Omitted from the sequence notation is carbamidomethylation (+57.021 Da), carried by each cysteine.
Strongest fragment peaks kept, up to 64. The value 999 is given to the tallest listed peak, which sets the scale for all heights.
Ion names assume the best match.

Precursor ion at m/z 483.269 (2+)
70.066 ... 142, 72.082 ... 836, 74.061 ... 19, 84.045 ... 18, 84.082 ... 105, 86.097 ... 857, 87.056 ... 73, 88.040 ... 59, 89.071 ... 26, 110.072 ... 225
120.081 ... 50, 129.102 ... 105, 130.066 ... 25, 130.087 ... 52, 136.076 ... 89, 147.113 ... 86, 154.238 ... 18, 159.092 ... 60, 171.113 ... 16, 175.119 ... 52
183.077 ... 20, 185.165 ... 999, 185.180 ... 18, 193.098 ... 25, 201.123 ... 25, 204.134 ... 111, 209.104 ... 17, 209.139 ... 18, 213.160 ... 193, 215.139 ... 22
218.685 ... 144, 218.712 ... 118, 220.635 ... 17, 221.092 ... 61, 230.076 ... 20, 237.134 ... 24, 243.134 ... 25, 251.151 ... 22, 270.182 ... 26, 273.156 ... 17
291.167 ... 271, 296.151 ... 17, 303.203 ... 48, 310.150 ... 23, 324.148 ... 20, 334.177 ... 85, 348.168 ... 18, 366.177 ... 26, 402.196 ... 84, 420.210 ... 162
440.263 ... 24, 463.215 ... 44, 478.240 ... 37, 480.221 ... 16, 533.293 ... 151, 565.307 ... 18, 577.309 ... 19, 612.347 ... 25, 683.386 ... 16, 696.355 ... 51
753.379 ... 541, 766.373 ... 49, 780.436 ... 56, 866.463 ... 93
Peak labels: 147.113 is y1 +K, 204.134 is y2 +G, 291.167 is y3 +S, 420.210 is y4 +E, 533.293 is y5 +I, 696.355 is y6 +Y, 753.379 is y7 +G, 866.463 is y8 +L, 213.160 is b2 +VL, 270.182 is b3 +G, 129.102 is y1-H2O, 130.087 is y1-NH3, 273.156 is y3-H2O, 402.196 is y4-H2O, 185.165 is a2, 171.113 is int(LG), 193.098 is int(GY-CO), 215.139 is int(IE-CO), 221.092 is int(GY), 243.134 is int(IE), 334.177 is int(LGY), 72.082 is imm. V, 84.045 is imm. E-H2O, 84.082 is imm. K-NH3, 86.097 is imm. L/I, 136.076 is imm. Y
Candidate: VLGYIESGK (confidence 99%)
Formula: C44H72N10O14; Intensity explained: 76%; Bonds covered: 8 of 8; Precursor neutral mass: 964.523 Da
Probably co-isolated: NDIHWPATAHVGK, charge 3, m/z 482.58; its peaks: 230.076 is b2, 303.203 is y3, 440.263 is y4, 480.221 is b4, 612.347 is y6, 683.386 is y7, 780.436 is y8

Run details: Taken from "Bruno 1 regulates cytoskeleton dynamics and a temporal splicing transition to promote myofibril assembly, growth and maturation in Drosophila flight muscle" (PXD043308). The sample comes from Drosophila melanogaster. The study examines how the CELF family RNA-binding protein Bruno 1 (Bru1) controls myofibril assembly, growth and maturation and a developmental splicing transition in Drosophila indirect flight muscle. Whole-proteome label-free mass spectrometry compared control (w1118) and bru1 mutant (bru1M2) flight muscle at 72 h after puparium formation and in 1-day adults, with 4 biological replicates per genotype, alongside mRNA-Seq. Conditions of this sample: material: flight muscle. Protease used: trypsin. Mass spectrometer: Q Exactive HF. Fragmentation method: HCD.